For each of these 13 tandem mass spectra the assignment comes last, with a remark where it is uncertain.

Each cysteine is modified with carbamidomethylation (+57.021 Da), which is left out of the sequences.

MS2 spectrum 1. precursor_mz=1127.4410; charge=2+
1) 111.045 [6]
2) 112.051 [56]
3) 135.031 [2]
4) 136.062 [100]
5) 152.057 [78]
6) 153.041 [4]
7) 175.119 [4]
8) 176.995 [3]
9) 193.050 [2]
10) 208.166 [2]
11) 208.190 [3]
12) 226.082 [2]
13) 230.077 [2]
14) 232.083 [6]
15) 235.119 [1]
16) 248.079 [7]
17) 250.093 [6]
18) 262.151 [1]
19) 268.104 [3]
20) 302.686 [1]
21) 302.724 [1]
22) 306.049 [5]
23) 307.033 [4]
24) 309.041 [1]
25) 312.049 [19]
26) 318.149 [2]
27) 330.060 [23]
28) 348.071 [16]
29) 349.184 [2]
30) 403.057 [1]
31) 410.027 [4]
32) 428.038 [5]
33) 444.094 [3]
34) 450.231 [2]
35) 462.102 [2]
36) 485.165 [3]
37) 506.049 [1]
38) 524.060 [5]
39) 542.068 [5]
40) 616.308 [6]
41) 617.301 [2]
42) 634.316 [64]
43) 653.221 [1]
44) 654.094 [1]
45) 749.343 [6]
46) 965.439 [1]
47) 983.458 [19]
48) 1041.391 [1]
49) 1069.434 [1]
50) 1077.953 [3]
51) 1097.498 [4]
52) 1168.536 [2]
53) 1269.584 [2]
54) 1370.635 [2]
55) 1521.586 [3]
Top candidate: none found

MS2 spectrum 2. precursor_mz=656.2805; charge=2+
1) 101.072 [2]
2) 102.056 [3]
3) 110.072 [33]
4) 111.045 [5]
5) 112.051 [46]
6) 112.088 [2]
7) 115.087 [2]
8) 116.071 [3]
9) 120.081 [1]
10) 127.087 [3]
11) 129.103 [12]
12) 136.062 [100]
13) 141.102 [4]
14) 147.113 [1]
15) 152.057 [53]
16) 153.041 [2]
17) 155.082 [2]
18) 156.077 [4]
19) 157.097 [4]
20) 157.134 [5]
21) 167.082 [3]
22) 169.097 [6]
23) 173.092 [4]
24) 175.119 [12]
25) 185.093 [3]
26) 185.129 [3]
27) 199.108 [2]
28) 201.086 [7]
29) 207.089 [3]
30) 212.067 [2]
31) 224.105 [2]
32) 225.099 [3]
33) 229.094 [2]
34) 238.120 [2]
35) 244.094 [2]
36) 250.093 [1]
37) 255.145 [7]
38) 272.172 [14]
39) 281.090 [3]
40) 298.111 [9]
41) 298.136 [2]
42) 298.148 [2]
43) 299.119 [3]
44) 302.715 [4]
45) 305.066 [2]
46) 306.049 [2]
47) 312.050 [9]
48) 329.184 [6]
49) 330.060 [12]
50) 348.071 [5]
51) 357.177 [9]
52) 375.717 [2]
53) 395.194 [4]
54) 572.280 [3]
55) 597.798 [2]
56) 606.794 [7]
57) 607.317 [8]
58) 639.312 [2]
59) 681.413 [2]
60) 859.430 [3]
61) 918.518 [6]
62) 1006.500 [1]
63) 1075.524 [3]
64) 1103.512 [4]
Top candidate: unknown

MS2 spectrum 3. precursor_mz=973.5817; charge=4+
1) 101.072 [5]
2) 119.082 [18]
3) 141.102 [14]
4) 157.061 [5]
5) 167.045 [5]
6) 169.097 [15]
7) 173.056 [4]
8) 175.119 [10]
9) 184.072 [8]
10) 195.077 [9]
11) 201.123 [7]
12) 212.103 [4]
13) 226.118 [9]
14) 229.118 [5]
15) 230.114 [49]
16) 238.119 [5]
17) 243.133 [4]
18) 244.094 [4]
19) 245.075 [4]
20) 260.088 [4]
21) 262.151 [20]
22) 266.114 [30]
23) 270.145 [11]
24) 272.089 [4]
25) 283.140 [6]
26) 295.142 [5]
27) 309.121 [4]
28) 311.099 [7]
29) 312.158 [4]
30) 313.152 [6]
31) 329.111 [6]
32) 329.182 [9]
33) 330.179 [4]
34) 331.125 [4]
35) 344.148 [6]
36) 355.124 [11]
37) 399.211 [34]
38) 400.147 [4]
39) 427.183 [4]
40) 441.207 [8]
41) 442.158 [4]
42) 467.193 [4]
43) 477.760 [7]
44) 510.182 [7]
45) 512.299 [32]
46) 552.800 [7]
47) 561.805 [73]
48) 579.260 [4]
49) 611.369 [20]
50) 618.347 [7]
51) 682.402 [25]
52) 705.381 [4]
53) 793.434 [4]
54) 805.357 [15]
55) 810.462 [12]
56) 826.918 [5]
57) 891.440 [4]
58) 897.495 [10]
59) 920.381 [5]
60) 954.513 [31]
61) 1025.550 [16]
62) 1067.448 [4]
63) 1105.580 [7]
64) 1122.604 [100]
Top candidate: unidentified

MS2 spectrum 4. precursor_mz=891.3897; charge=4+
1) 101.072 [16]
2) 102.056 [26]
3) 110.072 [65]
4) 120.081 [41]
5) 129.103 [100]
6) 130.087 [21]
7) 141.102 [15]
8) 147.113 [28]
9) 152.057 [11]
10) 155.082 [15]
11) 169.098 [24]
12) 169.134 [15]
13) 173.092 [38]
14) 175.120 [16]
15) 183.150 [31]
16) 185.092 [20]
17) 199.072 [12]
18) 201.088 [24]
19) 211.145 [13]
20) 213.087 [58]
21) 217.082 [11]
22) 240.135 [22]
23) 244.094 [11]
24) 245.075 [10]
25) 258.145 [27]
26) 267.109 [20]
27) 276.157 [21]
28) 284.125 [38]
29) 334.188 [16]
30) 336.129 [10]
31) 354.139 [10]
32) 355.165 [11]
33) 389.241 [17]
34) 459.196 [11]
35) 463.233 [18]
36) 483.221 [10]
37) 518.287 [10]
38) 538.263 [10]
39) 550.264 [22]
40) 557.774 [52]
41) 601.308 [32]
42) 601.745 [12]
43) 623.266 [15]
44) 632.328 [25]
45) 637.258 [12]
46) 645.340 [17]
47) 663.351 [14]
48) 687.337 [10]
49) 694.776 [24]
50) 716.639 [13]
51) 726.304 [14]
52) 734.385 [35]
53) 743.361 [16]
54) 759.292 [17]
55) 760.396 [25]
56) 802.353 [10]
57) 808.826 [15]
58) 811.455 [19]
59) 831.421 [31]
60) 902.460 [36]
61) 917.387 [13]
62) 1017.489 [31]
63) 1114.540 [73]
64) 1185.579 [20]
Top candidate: unassigned

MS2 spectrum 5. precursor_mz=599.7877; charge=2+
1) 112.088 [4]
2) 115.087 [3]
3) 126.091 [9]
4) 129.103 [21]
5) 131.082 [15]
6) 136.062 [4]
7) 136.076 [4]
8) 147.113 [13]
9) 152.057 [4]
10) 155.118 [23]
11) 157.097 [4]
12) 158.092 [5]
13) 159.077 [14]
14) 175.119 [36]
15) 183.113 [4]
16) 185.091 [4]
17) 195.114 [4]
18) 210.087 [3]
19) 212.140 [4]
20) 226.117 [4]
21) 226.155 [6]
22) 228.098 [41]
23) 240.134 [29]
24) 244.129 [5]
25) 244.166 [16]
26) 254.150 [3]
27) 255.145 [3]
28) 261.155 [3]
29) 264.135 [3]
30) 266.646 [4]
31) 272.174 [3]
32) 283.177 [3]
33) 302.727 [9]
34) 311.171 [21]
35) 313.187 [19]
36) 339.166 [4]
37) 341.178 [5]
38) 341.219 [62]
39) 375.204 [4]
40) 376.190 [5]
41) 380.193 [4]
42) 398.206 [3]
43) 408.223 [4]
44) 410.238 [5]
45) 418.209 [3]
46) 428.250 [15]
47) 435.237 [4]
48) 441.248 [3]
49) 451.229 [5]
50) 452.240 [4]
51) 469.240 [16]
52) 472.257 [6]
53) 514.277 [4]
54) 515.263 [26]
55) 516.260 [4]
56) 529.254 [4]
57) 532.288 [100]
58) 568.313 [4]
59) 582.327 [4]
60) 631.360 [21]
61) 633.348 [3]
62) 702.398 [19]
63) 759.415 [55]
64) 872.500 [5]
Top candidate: S(+79.97)ASLGAVPPYR with an M+1 precursor
Reliability: 90%
Close rivals: none close
Backbone bonds with an ion: 7 of 10; Residues the ladder does not order: S1-S3, P9-Y10
Assigned peaks:
1) 112.088 [4] immonium R-17
2) 115.087 [3] n/a
3) 126.091 [9] n/a
4) 129.103 [21] n/a
5) 131.082 [15] internal-AS-28
6) 136.062 [4] n/a
7) 136.076 [4] immonium Y
8) 147.113 [13] n/a
9) 152.057 [4] n/a
10) 155.118 [23] n/a
11) 157.097 [4] n/a
12) 158.092 [5] y1-17
13) 159.077 [14] internal-AS
14) 175.119 [36] y1
15) 183.113 [4] n/a
16) 185.091 [4] n/a
17) 195.114 [4] internal-PP
18) 210.087 [3] n/a
19) 212.140 [4] n/a
20) 226.117 [4] n/a
21) 226.155 [6] n/a
22) 228.098 [41] b3-98
23) 240.134 [29] n/a
24) 244.129 [5] n/a
25) 244.166 [16] n/a
26) 254.150 [3] n/a
27) 255.145 [3] n/a
28) 261.155 [3] n/a
29) 264.135 [3] n/a
30) 266.646 [4] n/a
31) 272.174 [3] n/a
32) 283.177 [3] n/a
33) 302.727 [9] n/a
34) 311.171 [21] n/a
35) 313.187 [19] n/a
36) 339.166 [4] n/a
37) 341.178 [5] n/a
38) 341.219 [62] internal-LGAV
39) 375.204 [4] n/a
40) 376.190 [5] n/a
41) 380.193 [4] n/a
42) 398.206 [3] b5-98
43) 408.223 [4] n/a
44) 410.238 [5] n/a
45) 418.209 [3] y3-17
46) 428.250 [15] n/a
47) 435.237 [4] y3
48) 441.248 [3] n/a
49) 451.229 [5] n/a
50) 452.240 [4] n/a
51) 469.240 [16] b6-98
52) 472.257 [6] n/a
53) 514.277 [4] y4-18
54) 515.263 [26] y4-17
55) 516.260 [4] n/a
56) 529.254 [4] n/a
57) 532.288 [100] y4
58) 568.313 [4] b7-98
59) 582.327 [4] n/a
60) 631.360 [21] y5
61) 633.348 [3] n/a
62) 702.398 [19] y6
63) 759.415 [55] y7
64) 872.500 [5] y8

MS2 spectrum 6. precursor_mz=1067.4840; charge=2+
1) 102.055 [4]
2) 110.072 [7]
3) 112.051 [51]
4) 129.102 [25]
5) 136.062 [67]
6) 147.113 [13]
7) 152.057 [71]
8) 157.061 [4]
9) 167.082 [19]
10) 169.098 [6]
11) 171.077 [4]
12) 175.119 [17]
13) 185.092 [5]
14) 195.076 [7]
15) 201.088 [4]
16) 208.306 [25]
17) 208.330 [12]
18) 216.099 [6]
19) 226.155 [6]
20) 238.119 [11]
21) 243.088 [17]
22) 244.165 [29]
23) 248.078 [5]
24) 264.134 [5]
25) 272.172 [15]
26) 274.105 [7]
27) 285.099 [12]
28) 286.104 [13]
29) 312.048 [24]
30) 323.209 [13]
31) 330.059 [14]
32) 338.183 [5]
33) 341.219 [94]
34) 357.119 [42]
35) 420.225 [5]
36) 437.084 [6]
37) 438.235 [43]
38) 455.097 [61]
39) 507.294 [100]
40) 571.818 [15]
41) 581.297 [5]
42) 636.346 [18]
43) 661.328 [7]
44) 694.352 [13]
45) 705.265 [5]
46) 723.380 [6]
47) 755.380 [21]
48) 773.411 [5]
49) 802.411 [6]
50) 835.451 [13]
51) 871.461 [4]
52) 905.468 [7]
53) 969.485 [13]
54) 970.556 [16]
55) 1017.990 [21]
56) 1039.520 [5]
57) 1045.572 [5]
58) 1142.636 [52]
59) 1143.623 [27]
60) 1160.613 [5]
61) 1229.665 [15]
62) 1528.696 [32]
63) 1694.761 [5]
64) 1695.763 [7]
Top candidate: not identified

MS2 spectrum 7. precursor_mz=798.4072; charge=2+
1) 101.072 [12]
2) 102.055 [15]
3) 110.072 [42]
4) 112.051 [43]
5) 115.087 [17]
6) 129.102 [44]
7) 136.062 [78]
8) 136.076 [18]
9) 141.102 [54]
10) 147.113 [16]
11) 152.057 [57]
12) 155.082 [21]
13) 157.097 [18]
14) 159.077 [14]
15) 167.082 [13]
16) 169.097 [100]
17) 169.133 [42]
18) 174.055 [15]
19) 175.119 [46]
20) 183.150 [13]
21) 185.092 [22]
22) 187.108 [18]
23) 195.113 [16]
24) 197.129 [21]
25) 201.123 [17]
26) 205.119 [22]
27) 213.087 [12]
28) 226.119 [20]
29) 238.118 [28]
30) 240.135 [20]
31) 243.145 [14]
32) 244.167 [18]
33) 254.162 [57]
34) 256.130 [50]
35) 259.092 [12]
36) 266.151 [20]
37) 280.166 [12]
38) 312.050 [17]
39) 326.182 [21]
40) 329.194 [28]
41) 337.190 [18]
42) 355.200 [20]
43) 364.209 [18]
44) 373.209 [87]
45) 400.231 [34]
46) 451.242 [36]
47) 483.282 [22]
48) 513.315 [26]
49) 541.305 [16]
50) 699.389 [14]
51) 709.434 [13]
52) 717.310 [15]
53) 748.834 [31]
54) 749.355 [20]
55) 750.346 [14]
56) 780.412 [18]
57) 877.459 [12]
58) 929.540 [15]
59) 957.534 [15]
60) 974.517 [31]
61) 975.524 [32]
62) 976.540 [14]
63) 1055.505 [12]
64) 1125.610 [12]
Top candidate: no peptide assigned

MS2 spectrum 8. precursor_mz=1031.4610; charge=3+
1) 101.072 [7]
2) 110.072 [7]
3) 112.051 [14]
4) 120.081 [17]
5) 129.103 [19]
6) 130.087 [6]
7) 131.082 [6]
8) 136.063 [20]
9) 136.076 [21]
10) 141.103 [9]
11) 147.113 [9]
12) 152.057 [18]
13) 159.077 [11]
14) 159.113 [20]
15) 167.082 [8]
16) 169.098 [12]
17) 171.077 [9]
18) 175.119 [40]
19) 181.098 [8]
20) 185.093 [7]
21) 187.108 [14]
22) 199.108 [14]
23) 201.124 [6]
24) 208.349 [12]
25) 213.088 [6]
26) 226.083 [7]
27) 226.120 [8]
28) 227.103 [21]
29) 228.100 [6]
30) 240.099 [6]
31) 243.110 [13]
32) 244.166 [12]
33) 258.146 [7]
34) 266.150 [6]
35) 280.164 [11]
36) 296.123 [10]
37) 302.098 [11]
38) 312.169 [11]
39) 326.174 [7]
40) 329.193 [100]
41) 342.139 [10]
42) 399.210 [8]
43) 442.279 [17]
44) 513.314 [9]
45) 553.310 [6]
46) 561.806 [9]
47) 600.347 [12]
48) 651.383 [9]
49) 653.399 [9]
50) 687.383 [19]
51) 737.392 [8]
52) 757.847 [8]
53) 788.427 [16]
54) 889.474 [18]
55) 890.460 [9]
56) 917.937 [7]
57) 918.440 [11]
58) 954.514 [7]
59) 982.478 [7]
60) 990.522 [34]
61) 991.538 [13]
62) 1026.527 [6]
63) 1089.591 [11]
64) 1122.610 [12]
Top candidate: no confident match

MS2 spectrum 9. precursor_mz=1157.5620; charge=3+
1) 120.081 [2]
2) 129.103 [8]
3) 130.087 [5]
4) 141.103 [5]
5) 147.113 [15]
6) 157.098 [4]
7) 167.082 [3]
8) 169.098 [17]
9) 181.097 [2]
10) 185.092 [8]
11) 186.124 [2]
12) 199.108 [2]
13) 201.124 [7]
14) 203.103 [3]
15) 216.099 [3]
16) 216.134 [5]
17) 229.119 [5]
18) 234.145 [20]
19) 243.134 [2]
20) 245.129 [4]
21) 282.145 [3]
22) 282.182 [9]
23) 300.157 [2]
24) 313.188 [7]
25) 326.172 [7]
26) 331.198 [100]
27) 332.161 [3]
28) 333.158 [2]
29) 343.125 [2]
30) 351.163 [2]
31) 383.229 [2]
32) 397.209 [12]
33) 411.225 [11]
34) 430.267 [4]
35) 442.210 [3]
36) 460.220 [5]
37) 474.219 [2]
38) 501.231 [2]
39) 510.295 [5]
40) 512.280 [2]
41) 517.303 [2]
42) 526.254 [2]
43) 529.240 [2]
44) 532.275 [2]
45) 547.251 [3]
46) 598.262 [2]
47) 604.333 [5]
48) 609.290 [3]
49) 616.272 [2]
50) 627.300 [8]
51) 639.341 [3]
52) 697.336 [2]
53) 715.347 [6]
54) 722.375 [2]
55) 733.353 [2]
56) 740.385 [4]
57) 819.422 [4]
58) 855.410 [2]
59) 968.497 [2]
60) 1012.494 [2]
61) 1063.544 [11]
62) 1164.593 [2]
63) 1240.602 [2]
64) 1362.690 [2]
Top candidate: no confident match

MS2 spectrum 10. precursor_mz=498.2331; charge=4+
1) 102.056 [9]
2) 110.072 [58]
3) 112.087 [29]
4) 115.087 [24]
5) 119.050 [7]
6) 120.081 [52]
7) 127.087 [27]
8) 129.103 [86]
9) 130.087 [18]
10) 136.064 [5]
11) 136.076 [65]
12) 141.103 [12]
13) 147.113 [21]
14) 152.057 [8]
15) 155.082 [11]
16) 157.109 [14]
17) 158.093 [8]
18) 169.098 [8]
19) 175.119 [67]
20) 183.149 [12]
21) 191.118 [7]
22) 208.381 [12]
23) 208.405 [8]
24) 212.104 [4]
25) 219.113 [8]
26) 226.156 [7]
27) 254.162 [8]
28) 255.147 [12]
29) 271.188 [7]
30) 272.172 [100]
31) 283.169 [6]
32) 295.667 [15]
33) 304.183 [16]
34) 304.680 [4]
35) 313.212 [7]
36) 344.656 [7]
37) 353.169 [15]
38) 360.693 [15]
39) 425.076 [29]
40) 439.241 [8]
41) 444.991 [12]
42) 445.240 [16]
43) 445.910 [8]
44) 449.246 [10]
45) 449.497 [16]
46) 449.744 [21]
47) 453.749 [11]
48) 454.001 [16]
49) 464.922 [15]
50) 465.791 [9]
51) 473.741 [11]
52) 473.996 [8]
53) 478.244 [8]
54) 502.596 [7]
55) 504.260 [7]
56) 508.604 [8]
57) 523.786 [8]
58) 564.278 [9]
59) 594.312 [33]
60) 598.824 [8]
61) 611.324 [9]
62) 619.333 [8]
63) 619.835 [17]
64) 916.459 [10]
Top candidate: not identified

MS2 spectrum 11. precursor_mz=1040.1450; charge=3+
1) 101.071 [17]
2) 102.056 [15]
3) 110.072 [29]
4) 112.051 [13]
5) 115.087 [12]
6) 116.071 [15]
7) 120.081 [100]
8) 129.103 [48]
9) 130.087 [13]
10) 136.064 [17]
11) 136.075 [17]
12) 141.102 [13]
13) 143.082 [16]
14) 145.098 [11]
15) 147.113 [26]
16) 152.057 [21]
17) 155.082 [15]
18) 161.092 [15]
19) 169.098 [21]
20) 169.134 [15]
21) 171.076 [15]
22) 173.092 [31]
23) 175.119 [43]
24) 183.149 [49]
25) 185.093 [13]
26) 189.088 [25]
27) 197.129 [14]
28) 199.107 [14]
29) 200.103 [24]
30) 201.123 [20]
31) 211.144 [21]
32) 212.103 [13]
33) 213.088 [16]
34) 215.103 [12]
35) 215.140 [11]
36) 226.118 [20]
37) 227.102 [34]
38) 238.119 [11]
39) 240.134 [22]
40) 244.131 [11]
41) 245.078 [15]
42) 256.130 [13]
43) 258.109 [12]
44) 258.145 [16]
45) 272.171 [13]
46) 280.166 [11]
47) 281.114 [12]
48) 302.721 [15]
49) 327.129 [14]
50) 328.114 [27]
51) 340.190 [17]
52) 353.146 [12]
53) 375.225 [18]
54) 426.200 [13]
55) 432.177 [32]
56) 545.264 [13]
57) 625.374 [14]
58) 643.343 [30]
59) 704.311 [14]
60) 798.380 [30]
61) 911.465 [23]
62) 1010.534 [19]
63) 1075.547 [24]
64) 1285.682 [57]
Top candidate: unidentified

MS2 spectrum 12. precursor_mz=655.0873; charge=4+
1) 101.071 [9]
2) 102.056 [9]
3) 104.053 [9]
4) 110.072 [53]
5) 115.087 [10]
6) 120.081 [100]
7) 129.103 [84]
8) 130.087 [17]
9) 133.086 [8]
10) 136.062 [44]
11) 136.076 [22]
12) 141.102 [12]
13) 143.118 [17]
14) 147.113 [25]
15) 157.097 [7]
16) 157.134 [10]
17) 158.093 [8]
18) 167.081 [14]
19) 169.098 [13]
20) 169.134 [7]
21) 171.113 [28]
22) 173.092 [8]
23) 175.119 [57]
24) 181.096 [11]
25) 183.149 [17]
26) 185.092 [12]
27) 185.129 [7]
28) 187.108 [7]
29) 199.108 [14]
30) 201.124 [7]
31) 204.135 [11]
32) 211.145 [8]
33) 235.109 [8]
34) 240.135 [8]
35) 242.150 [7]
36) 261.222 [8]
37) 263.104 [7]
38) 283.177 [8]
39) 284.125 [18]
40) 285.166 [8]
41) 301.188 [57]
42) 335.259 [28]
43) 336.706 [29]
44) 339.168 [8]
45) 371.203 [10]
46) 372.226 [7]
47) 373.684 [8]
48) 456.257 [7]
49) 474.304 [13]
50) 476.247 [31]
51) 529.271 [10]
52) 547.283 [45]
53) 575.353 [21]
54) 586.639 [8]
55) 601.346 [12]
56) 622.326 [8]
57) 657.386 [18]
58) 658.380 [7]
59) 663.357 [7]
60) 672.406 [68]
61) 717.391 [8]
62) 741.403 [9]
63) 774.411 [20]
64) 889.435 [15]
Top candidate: QRFPKS(+79.97)PTSALHSGSPSVPTSVLR with an M+1 precursor
Reliability: 90%
Close rivals: none close
Backbone bonds with an ion: 6 of 23; Residues the ladder does not order: Q1-R2, F3-K5, S6-V18, S21-L23
Assigned peaks:
1) 101.071 [9] a1
2) 102.056 [9] n/a
3) 104.053 [9] n/a
4) 110.072 [53] immonium H
5) 115.087 [10] n/a
6) 120.081 [100] immonium F
7) 129.103 [84] n/a
8) 130.087 [17] n/a
9) 133.086 [8] n/a
10) 136.062 [44] n/a
11) 136.076 [22] n/a
12) 141.102 [12] n/a
13) 143.118 [17] n/a
14) 147.113 [25] n/a
15) 157.097 [7] n/a
16) 157.134 [10] n/a
17) 158.093 [8] y1-17
18) 167.081 [14] n/a
19) 169.098 [13] n/a
20) 169.134 [7] n/a
21) 171.113 [28] n/a
22) 173.092 [8] n/a
23) 175.119 [57] y1
24) 181.096 [11] n/a
25) 183.149 [17] n/a
26) 185.092 [12] n/a
27) 185.129 [7] n/a
28) 187.108 [7] n/a
29) 199.108 [14] n/a
30) 201.124 [7] n/a
31) 204.135 [11] n/a
32) 211.145 [8] n/a
33) 235.109 [8] n/a
34) 240.135 [8] n/a
35) 242.150 [7] n/a
36) 261.222 [8] n/a
37) 263.104 [7] n/a
38) 283.177 [8] n/a
39) 284.125 [18] n/a
40) 285.166 [8] b2
41) 301.188 [57] n/a
42) 335.259 [28] n/a
43) 336.706 [29] y6^2
44) 339.168 [8] n/a
45) 371.203 [10] n/a
46) 372.226 [7] n/a
47) 373.684 [8] n/a
48) 456.257 [7] n/a
49) 474.304 [13] y4
50) 476.247 [31] n/a
51) 529.271 [10] n/a
52) 547.283 [45] n/a
53) 575.353 [21] y5
54) 586.639 [8] n/a
55) 601.346 [12] n/a
56) 622.326 [8] n/a
57) 657.386 [18] b5
58) 658.380 [7] n/a
59) 663.357 [7] n/a
60) 672.406 [68] y6
61) 717.391 [8] n/a
62) 741.403 [9] n/a
63) 774.411 [20] n/a
64) 889.435 [15] n/a

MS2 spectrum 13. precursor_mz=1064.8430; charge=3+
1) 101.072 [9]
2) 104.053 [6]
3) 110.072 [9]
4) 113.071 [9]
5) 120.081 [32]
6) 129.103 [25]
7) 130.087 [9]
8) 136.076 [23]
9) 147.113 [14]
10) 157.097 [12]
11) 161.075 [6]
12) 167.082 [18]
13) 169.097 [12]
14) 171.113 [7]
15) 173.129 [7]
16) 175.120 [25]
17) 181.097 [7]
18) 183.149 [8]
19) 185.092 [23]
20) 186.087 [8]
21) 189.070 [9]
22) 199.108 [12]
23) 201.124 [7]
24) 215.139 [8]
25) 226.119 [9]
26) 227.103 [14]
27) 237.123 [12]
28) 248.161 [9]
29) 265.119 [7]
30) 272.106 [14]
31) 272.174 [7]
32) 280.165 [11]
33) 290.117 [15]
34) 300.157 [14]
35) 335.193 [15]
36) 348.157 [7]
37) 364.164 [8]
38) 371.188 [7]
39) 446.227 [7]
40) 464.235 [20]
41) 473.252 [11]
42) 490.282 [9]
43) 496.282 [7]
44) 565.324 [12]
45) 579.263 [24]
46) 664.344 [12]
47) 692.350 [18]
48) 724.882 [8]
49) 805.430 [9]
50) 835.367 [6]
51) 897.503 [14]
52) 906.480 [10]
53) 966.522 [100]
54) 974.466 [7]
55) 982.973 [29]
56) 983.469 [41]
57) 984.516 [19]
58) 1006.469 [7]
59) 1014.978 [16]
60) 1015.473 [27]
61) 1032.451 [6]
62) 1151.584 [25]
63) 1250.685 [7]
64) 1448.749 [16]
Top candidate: no reliable match

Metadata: The sample material stems from Neurospora crassa. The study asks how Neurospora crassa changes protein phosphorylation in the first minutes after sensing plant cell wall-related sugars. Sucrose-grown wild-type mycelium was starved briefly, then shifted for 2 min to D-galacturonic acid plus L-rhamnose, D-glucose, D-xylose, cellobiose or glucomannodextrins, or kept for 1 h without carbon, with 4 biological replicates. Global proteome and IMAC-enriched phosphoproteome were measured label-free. Proteins were subjected to digestion with trypsin. Acquired on Q Exactive.